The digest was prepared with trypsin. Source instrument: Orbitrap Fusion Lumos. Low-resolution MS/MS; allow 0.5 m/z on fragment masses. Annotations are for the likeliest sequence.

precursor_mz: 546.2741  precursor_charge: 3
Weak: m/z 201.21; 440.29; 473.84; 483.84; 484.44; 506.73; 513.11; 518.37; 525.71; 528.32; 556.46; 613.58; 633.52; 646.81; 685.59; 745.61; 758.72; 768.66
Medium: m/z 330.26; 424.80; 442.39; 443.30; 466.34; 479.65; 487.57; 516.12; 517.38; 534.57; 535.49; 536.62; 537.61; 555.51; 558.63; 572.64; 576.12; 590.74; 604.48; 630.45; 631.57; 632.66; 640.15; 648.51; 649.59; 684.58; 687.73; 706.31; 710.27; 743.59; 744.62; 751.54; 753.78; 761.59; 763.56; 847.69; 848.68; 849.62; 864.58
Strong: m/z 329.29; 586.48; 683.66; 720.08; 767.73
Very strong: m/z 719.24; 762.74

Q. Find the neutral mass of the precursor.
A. A neutral mass of 1635.800 Da follows from (m/z − 1.00728) × 3.

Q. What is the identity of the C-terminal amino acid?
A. Arginine (R)

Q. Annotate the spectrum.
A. y4 = 466.34, y8^2 = 483.84, y10^2 +AL = 576.12, y12^2 +SQ = 683.66, y13^2 +A = 719.24, y14^2 +S = 762.74, b2 +LS = 201.21, b11^2 = 586.48

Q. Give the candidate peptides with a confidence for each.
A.
#1 LSASQALSHEFFSGR - 0.99